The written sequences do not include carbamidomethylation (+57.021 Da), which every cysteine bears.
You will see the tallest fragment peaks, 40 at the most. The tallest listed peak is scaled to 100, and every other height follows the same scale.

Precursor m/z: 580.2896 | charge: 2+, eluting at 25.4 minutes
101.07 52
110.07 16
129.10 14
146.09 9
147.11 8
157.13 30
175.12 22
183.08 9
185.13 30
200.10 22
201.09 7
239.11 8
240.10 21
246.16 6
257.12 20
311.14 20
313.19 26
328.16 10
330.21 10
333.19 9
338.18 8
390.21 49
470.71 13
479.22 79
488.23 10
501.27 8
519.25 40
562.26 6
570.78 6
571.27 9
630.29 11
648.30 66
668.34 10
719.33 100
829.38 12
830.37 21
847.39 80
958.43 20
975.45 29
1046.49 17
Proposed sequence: LAQQAEEGSAR
Confidence: confident
Formula: C46H78N16O19; Monoisotopic mass: 1158.5629 Da; Matched intensity: 82%; Observed mass: 1158.565 Da
Peak identities: 175.12 y1, 246.16 y2, 333.19 y3, 390.21 y4, 519.25 y5, 648.30 y6, 719.33 y7, 847.39 y8, 975.45 y9, 488.23 y9²⁺, 1046.49 y10, 185.13 b2, 313.19 b3, 630.29 y6-H2O, 829.38 y8-H2O, 830.37 y8-NH3, 958.43 y9-NH3, 479.22 y9-H2O²⁺, 157.13 a2, 183.08 int AE-H2O, 200.10 int AQ, 201.09 int AE, 257.12 int QQ, 328.16 int AQQ, 101.07 imm Q

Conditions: Sample source (organism): Homo sapiens. Sample details: method: Q Exactive, LC-MS/MS. Fragmented by HCD.